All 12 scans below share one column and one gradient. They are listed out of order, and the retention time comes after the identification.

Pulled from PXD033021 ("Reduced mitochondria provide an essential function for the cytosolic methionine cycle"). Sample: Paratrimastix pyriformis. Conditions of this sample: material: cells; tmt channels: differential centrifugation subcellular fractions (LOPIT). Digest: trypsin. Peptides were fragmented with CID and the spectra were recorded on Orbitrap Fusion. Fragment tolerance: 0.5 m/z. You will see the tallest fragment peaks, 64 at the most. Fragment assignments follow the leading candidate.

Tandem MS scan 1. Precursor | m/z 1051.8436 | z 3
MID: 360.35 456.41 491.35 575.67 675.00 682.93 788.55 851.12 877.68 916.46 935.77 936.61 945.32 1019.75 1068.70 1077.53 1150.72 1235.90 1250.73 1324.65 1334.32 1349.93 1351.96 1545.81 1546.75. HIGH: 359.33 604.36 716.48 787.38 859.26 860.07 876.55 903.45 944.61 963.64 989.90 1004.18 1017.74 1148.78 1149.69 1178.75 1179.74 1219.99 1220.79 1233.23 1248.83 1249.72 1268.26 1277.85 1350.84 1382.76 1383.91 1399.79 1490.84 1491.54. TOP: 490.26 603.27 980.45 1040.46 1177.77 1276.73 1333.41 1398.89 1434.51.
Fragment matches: y3+ 359.33 | y3+ iso1 360.35 | b2+ 456.41 | y4+ 490.26 | y4+ iso1 491.35 | y5+ 603.27 | y5+ iso1 604.36 | y6+ 716.48 | y7+ 787.38 | b6+ 876.55 | b6+ iso1 877.68 | y8+ 916.46 | b16-H2O++ 944.61 | b7+ 963.64 | y9+ 1017.74 | b8+ 1077.53 | b9+ 1148.78 | b9+ iso1 1149.69 | y10+ 1177.77 | y10+ iso1 1178.75 | b21++ 1219.99 | b10+ 1235.90 | y11+ 1248.83 | y11+ iso1 1249.72 | y12+ or y25++ 1349.93 | b11+ 1382.76 | b11+ iso1 1383.91 | b12+ 1545.81 | b12+ iso1 1546.75
Ranking:
* [TMT6plex]-LLGTDFSNASM[Oxidation]YDGSTAC[Carbamidomethyl]TEAILMALR (confidence 99%)
RT: 164.5 min

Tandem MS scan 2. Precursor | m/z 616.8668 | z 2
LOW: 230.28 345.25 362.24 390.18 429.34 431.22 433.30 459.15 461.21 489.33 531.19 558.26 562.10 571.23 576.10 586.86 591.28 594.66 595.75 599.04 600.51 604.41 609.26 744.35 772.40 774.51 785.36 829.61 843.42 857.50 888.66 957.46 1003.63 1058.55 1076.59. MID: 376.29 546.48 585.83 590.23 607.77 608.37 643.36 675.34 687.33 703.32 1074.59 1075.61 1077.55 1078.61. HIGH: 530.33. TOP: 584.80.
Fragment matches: b1+ 345.25 | y1+ 376.29 | b2+ 459.15 | a3+ 530.33 | y3+ 546.48 | b3+ 558.26 | y4+ 675.34 | b4+ 687.33 | b6+ 857.50 | y6+ 888.66
Ranking:
* [TMT6plex]-DNVEGLK[TMT6plex] (confidence 99%)
RT: 67.7 min

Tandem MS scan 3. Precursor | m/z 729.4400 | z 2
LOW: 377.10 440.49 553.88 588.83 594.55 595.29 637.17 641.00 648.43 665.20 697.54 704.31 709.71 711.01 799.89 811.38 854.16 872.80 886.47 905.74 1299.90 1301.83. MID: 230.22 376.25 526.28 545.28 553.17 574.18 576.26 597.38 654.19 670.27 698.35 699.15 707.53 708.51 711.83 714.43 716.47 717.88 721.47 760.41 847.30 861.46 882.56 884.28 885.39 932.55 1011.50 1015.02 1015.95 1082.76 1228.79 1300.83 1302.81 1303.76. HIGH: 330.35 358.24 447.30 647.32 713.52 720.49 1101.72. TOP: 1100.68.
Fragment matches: a1+ 330.35 | b1+ 358.24 | y1+ 376.25 | y1+ iso1 377.10 | y2+ 447.30 | b3+ 526.28 | y3+ 576.26 | b4+ 597.38 | y4+ 647.32 | y4+ iso1 648.43 | b5+ 698.35 | b5+ iso1 699.15 | precursor-H2O++ 720.49 | y5+ 760.41 | b6+ 811.38 | y6+ 861.46 | b7+ 882.56 | y7+ 932.55 | b8+ 1011.50 | y9+ 1100.68 | y9+ iso1 1101.72
Ranking:
* [TMT6plex]-QPAATLAEAK[TMT6plex] (confidence 99%)
RT: 72.5 min

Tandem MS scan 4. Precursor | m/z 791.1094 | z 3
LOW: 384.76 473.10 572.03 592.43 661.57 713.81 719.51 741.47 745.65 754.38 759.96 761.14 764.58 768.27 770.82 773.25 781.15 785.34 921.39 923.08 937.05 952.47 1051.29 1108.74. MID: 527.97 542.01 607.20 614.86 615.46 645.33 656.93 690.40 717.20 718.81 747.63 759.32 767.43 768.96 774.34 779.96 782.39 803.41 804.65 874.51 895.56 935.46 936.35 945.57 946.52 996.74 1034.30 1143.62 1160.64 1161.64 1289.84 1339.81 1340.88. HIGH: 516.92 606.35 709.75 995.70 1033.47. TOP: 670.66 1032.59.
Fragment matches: y10++ 516.92 | b8++ 542.01 | b9++ 606.35 | y12++ 645.33 | b10++ 670.66 | b4+ 690.40 | y13++ 713.81 | b11++ 718.81 | y7+ 767.43 | y7+ iso1 768.27 | b6+ 874.51 | y9+ 935.46 | y9+ iso1 936.35 | b7+ 945.57 | b7+ iso1 946.52 | y10+ 1032.59 | y10+ iso1 1033.47 | y11-NH3+ 1143.62 | y11+ 1160.64 | y11+ iso1 1161.64 | b10+ 1339.81 | b10+ iso1 1340.88
Ranking:
* [TMT6plex]-YLALLAAHEQPPAPAAQQPR (confidence 99%)
RT: 100.2 min

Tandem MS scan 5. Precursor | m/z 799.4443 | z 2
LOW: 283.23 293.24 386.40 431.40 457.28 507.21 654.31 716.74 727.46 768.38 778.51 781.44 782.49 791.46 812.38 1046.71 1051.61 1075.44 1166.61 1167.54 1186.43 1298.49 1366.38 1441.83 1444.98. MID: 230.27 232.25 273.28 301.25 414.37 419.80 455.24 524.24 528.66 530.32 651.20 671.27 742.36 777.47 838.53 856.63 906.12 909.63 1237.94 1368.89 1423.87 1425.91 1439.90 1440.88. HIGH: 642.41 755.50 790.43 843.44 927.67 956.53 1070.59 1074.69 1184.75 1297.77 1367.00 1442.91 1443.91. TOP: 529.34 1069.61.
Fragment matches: y2+ 232.25 | a1+ 273.28 | b1+ 301.25 | a2+ 386.40 | b2+ 414.37 | y4-NH3+ 507.21 | y4+ 524.24 | b3+ 529.34 | b3+ iso1 530.32 | b4+ 642.41 | y5-NH3+ 654.31 | y5+ 671.27 | a5+ 727.46 | y6+ 742.36 | b5+ 755.50 | precursor-H2O++ 790.43 | b6-H2O+ 838.53 | y7+ 843.44 | b6+ 856.63 | b7-H2O+ 909.63 | b7+ 927.67 | y8+ 956.53 | a8+ 1046.71 | y9-H2O+ 1051.61 | y9+ 1069.61 | y9+ iso1 1070.59 | b8+ 1074.69 | y10-H2O+ 1166.61 | y10+ 1184.75 | y11+ 1297.77 | b11+ 1423.87
Ranking:
* [TMT6plex]-ALDLLTAFYEGR (confidence 99%)
RT: 153.6 min

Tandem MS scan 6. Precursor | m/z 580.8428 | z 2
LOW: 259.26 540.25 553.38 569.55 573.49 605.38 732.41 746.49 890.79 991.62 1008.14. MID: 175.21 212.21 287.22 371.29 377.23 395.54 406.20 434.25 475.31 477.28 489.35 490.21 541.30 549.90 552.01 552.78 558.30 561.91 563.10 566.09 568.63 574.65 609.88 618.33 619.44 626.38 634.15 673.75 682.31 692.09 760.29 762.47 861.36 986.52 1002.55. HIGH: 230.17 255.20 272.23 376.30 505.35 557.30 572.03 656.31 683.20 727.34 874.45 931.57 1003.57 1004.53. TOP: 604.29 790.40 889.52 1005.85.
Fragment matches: y1+ 175.21 | a1+ 259.26 | y2+ 272.23 | b1+ 287.22 | y3+ 371.29 | a2+ 406.20 | b2+ 434.25 | a3+ 477.28 | b3+ 505.35 | y4-NH3+ 540.25 | y4+ 557.30 | y4+ iso1 558.30 | precursor-H2O++ 572.03 | b4+ 604.29 | b4+ iso1 605.38 | y5+ 656.31 | y6+ 727.34 | a5+ 762.47 | b5+ 790.40 | y7+ 874.45 | b6+ 889.52 | b7+ 986.52
Ranking:
* [TMT6plex]-GFAVWVPR (confidence 99%)
RT: 109.8 min

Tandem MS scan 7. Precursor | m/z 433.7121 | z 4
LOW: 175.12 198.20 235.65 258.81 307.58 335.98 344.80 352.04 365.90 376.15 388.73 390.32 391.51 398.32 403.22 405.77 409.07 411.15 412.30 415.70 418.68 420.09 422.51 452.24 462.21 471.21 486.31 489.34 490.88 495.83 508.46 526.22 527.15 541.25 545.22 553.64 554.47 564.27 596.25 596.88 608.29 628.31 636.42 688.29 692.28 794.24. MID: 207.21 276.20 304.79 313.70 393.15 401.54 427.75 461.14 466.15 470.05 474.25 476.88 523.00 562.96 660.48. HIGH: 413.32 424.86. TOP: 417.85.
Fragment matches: y1+ 175.12 | y2+ 276.20 | y8+++ 313.70 | y6++ 344.80 | y7++ 401.54 | y3+ 413.32 | y11+++ 424.86 | y4-H2O+ 452.24 | b2+ 461.14 | b2+ iso1 462.21 | y8++ or y4+ 470.05 | y5+ 541.25 | y10++ 562.96 | b3+ 608.29 | y11++ 636.42 | b10++ 660.48 | y6+ 688.29 | b5+ 794.24
Ranking:
* [TMT6plex]-C[Carbamidomethyl]AM[Oxidation]ADHLFAGHTR (confidence 99%)
RT: 47.3 min

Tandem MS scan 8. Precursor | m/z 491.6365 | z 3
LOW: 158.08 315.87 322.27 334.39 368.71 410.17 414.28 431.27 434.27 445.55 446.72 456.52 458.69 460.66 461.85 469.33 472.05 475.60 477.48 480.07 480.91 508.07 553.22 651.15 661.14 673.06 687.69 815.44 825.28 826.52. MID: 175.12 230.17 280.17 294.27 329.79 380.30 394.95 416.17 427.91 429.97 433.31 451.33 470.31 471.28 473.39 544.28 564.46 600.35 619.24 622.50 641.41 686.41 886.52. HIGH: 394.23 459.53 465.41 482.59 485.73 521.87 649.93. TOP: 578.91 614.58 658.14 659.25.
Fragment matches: y1+ 175.12 | b3++ 394.23 | b4++ 429.97 | y4+ 431.27 | b5++ 465.41 | precursor-H2O+++ 485.73 | b6++ 521.87 | y5+ 544.28 | b7++ 578.91 | b8++ 614.58 | b9++ 649.93 | y7+ 686.41 | y8+ 815.44 | y9+ 886.52
Ranking:
* [TMT6plex]-K[TMT6plex]AEAALNAAR (confidence 99%)
RT: 51.5 min

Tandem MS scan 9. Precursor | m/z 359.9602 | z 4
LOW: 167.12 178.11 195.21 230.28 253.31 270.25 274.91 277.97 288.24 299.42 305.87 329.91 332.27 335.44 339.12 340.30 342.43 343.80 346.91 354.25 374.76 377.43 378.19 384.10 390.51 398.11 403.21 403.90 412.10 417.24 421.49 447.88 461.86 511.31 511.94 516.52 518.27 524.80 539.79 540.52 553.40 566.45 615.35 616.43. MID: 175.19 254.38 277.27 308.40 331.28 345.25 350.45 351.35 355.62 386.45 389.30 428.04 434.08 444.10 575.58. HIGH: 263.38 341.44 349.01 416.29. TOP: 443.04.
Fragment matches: y1+ 175.19 | b3++ 277.27 | y2+ 288.24 | a1+ 331.28 | y8+++ 341.44 | y6++ 386.45 | y3+ 389.30 | b2+ 416.29 | b2+ iso1 417.24 | y7++ 443.04 | b3+ 553.40 | y5+ 615.35 | y5+ iso1 616.43
Ranking:
* [TMT6plex]-EGHLRPETIR (confidence 99%)
RT: 38.2 min

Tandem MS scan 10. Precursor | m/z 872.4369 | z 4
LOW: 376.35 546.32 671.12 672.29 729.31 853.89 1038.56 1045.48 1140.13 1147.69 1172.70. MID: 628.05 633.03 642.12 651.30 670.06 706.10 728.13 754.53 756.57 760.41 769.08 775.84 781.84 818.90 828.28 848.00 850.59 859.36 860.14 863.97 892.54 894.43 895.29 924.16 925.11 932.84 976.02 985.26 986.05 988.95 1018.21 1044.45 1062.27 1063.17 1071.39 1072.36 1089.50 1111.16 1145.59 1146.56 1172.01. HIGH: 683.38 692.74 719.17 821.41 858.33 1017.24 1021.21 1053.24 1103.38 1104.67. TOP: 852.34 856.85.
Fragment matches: y1+ 376.35 | y3+ 546.32 | b9++ 642.12 | b4+ 672.29 | b11++ 728.13 | b12++ 756.57 | y5+ 821.41 | y11++ 850.59 | b6+ 858.33 | b6+ iso1 859.36 | y6+ 892.54 | b14++ 894.43 | y12++ 924.16 | y14++ 1017.24 | b7+ 1044.45 | b7+ iso1 1045.48 | b17++ 1062.27 | y16++ 1103.38 | b8+ 1145.59 | b8+ iso1 1146.56
Ranking:
* [TMT6plex]-GEQQGEWTHTAGEFYGDK[TMT6plex]DAQM[Oxidation]GIK[TMT6plex] (confidence 99%)
RT: 88.0 min

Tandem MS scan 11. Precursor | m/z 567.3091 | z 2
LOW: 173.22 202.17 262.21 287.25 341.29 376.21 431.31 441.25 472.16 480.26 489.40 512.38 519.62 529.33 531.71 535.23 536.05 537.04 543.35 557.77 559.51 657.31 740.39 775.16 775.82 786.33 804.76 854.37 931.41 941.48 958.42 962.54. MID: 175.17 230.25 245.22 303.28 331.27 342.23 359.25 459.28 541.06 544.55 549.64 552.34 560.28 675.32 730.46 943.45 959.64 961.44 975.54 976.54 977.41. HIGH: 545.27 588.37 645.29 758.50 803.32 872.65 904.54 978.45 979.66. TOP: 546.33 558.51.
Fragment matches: y1+ 175.17 | y2+ 262.21 | a1+ 303.28 | b1+ 331.27 | y3-NH3+ 359.25 | y3+ 376.21 | a2+ 431.31 | b2-H2O+ 441.25 | b2+ 459.28 | y4+ 489.40 | y5-NH3+ 529.33 | y5+ 546.33 | precursor-H2O++ 558.51 | a3+ 560.28 | b3+ 588.37 | b4+ 645.29 | y6-H2O+ 657.31 | y6+ 675.32 | a5+ 730.46 | b5-H2O+ 740.39 | b5+ 758.50 | y7-NH3+ 786.33 | y7+ 803.32 | b6+ 872.65 | b7-H2O+ 941.48 | b7+ 959.64
Ranking:
* [TMT6plex]-TQEGINSR (confidence 99%)
RT: 33.8 min

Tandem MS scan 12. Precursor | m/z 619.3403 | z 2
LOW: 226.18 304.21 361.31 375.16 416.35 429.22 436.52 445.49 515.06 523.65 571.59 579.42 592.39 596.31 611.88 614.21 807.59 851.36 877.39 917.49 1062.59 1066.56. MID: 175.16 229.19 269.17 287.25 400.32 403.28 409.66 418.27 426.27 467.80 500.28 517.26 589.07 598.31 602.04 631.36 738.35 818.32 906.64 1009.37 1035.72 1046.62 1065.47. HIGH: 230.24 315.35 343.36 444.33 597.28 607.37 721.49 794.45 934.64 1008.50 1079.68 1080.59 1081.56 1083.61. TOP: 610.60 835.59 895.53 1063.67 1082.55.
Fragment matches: y1+ 175.16 | y2-NH3+ 287.25 | y2+ 304.21 | a1+ 315.35 | b1+ 343.36 | y3+ 403.28 | a2+ 416.35 | b2+ 444.33 | b2+ iso1 445.49 | y4-NH3+ 500.28 | y4+ 517.26 | a3+ 579.42 | b3+ 607.37 | precursor-H2O++ 610.60 | y5+ 631.36 | b4+ 721.49 | y6+ 794.45 | a5+ 807.59 | b5+ 835.59 | y7+ 895.53 | a6+ 906.64 | b6-NH3+ 917.49 | b6+ 934.64 | a7+ 1035.72 | b7-NH3+ 1046.62 | b7+ 1063.67
Ranking:
* [TMT6plex]-LTYNNVER (confidence 99%)
RT: 60.5 min